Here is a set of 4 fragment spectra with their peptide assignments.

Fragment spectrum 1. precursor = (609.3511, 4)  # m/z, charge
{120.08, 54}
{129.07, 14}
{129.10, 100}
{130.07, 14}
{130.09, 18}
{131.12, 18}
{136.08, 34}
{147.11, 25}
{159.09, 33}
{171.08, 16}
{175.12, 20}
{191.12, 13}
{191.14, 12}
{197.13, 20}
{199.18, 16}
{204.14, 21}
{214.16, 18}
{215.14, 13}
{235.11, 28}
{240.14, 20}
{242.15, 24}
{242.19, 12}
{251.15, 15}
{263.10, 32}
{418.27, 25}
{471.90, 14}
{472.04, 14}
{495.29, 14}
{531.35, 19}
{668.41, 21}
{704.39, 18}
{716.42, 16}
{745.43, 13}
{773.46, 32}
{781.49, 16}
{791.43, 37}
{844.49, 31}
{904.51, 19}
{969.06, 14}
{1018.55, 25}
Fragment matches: 147.11 y1+ +K, 204.14 y2+ +G, 418.27 y4+ +TL, 531.35 y5+ +L, 668.41 y6+ +H, 781.49 y7+ +L, 242.15 b2+ +IQ, 129.10 y1-H2O+, 130.09 y1-NH3+, 214.16 a2+
First choice: IQKEPTAVLKDEAMVLHLTLGK (confidence 90%)
Cleavages seen: 7 of 21; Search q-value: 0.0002; Measured neutral mass: 2433.375 Da

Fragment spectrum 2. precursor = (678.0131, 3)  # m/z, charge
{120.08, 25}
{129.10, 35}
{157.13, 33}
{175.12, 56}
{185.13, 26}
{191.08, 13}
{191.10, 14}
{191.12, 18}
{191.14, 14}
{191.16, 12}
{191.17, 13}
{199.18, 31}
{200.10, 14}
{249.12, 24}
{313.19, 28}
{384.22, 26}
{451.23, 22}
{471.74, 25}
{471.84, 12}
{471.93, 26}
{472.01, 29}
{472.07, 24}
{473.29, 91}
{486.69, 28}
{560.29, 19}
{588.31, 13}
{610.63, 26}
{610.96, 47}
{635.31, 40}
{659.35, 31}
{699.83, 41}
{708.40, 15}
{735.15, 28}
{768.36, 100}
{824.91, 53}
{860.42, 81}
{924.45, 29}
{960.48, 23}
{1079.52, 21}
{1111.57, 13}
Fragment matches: 175.12 y1+ +R, 473.29 y4+ +AQV, 588.31 y5+ +D, 635.31 y10++, 699.83 y11++ +E, 768.36 y12++ +H, 824.91 y13++ +L, 860.42 y14++ +A, 924.45 y15++ +Q, 185.13 b2+ +LA, 313.19 b3+ +Q, 384.22 b4+ +A, 157.13 a2+, 200.10 internal AQ, 451.23 internal ALHE
First choice: LAQALHEMREQHDAQVR (confidence 99%)
Cleavages seen: 9 of 16; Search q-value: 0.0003; Measured neutral mass: 2031.017 Da

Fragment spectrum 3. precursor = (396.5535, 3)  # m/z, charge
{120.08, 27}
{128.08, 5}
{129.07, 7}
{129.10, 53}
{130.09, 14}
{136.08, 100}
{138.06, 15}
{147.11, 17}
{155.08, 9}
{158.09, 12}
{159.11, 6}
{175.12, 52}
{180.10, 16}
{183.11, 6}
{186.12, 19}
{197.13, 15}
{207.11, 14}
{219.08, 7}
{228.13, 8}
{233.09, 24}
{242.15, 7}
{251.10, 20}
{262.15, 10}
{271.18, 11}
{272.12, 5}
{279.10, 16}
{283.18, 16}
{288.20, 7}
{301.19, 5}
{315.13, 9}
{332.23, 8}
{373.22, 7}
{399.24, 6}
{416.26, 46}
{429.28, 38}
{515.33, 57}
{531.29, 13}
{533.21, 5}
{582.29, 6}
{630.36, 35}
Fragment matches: 147.11 y1+ +K, 332.23 y3+ +GK, 429.28 y4+ +P, 219.08 b2+ +AM(+15.99), 533.21 b5+ +GEQ, 129.10 y1-H2O+, 130.09 y1-NH3+, 155.08 b2-CH4SO+, 582.29 b6-CH4SO+
First choice: AM(+15.99)GEQLLPGKK (confidence 90%)
Cleavages seen: 5 of 10; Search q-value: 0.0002; Measured neutral mass: 1186.639 Da

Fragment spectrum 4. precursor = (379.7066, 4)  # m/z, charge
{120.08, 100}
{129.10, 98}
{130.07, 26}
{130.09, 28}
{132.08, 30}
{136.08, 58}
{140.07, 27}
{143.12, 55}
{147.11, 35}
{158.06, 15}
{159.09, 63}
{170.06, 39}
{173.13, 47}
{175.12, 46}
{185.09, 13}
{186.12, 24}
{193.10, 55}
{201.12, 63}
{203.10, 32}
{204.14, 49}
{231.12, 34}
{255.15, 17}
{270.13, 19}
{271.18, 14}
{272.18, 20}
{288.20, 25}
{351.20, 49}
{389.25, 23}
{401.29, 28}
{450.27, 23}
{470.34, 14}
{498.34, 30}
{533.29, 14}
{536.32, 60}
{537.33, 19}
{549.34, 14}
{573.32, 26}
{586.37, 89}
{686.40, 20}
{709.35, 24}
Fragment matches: 147.11 y1+ +K, 204.14 y2+ +G, 351.20 y3+ +F, 450.27 y4+ +V, 549.34 y5+ +V, 686.40 y6+ +H, 129.10 y1-H2O+, 130.09 y1-NH3+, 186.12 y2-H2O+, 203.10 a2+, 120.08 imm(F), 159.09 imm(W)
First choice: TEWLDGKHVVFGK (confidence 99%)
Cleavages seen: 6 of 12; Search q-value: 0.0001; Measured neutral mass: 1514.797 Da

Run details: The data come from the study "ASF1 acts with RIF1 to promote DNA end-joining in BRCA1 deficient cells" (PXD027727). The analysed material came from Homo sapiens. Proteins were cut into peptides with trypsin. Setup: Q Exactive HF, HCD.